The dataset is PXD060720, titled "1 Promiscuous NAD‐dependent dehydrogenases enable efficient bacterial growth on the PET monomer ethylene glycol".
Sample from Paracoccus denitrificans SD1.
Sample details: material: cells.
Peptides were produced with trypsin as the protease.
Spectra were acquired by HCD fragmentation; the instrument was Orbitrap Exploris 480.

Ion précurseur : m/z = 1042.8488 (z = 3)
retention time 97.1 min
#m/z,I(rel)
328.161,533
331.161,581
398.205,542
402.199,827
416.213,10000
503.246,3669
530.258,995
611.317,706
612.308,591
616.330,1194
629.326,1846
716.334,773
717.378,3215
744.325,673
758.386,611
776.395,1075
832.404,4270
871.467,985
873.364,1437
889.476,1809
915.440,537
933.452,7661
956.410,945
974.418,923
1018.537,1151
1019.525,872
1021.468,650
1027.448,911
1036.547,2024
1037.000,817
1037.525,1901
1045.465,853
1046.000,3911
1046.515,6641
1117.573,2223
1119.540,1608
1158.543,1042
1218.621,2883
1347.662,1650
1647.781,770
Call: TTQAQVFLFPSTGTGGWETAITN[Deamidated]TLSPGDK [confident]
Theoretical neutral mass: 3125.5193 Da | Share of listed intensity explained: 77% | Bonds covered: 17 of 29 | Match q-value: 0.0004 | Order not shown by the fragments: T1-Q3, P10-T14, G15-W17, A20-I21, P27-K30
Identified fragments:
mz,ion
328.161,QAQ internal
331.161,b3
398.205,y4-H2O
402.199,b4
416.213,y4
503.246,y5
530.258,b5
611.317,b6-H2O
616.330,y6
629.326,b6
717.378,y7
758.386,b7-H2O
776.395,b7
832.404,y8
871.467,b8-H2O
889.476,b8
915.440,y9-H2O
933.452,y9
1018.537,b9-H2O
1019.525,b9-NH3
1036.547,b9
1037.000,y21-H2O++
1046.000,y21++
1117.573,y11
1119.540,y22++
1218.621,y12
1347.662,y13
1647.781,y16